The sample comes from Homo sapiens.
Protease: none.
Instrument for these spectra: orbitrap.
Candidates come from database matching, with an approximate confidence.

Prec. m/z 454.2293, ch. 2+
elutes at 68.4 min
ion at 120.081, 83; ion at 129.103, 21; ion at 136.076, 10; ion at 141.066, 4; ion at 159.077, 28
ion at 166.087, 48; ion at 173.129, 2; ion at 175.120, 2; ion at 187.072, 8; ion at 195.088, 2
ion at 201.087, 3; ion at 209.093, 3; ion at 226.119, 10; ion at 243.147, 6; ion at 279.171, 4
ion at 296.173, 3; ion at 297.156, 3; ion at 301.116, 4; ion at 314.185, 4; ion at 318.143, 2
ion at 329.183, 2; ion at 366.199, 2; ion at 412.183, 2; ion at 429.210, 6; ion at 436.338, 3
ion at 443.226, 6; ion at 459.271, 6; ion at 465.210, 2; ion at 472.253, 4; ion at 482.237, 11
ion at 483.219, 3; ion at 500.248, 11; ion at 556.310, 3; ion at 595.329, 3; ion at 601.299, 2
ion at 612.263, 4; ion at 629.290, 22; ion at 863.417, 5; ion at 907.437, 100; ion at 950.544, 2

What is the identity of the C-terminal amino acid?
That is phenylalanine (F).

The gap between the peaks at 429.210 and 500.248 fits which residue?
It works out to 71.038, which fits alanine (A) (residue mass 71.037).

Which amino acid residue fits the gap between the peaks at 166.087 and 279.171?
Observed difference: 113.084. Matching residue: leucine or isoleucine (L/I). Residue mass: 113.084.

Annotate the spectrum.
y1 = 166.087; y2 = 279.171; b2 = 187.072; b3 = 301.116; b4 = 429.210; b5 = 500.248; b6 = 629.290; b4-NH3 = 412.183; b5-H2O = 482.237; b5-NH3 = 483.219; b6-NH3 = 612.263; a2 = 159.077; a5 = 472.253; a6 = 601.299; int(AE) = 201.087; int(NK) = 243.147; int(ANK) = 314.185; int(KAE) = 329.183; int(NKAE) = 443.226; imm F = 120.081

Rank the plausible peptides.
{"DANKAELF": "secure"}